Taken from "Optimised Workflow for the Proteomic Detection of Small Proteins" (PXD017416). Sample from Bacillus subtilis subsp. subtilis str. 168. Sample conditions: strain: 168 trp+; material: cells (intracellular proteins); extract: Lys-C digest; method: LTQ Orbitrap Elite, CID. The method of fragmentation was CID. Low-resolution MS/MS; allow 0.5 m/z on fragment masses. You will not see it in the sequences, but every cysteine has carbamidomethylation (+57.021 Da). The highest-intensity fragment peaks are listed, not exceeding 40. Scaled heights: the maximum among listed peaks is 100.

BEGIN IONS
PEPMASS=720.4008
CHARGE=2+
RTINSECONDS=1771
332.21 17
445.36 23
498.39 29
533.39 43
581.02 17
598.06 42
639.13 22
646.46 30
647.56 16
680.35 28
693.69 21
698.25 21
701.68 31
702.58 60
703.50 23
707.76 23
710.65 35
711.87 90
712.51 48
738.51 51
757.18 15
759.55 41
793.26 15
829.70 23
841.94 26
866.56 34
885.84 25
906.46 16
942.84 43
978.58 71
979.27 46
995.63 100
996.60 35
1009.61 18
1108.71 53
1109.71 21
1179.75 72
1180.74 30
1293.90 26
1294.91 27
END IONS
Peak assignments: 332.21 [y3], 445.36 [y4], 702.58 [y6], 738.51 [b7], 866.56 [b8], 995.63 [b9], 498.39 [b9 2+], 1108.71 [b10], 1179.75 [b11], 1293.90 [b12], 978.58 [b9-NH3], 711.87 [parent-H2O 2+], 703.50 [y6 13C], 996.60 [b9 13C], 1109.71 [b10 13C], 1180.74 [b11 13C]
Ranked matches:
1. (+26)-RAGINTVQELANK	speculative, 30%